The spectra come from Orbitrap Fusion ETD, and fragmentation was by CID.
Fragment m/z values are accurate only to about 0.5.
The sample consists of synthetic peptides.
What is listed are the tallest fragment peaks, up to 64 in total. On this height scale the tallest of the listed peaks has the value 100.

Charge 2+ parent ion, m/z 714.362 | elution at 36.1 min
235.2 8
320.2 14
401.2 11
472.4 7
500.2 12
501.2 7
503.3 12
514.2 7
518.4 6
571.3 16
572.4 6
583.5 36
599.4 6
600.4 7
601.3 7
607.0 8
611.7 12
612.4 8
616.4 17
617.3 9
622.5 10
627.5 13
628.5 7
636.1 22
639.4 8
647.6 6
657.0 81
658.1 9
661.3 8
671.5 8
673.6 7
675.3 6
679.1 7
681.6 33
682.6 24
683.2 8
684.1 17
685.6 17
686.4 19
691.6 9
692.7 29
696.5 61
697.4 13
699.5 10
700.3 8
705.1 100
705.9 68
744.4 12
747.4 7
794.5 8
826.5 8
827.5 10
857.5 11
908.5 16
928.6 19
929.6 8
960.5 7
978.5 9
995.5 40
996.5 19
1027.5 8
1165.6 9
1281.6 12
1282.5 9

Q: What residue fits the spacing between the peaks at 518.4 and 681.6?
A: Observed 163.2, residue mass 163.1, matched to tyrosine (Y).

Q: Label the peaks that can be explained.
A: 518.4 [y4+] | 681.6 [y5+] | 794.5 [y6+] | 908.5 [y7+] | 995.5 [y8+] | 1165.6 [y10+] | 583.5 [y10++] | 657.0 [y11++] | 320.2 [b3+] | 747.4 [b7+] | 1281.6 [b11+] | 500.2 [y4-H2O+] | 978.5 [y8-NH3+] | 616.4 [b6-H2O+] | 235.2 [a2+] | 705.1 [prec-H2O++] | 996.5 [y8+ isotope] | 1282.5 [b11+ isotope]

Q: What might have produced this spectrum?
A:
1. DFGLSNLYQKDK (very high)

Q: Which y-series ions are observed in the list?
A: y4, y5, y6, y7, y8, y10 and y11.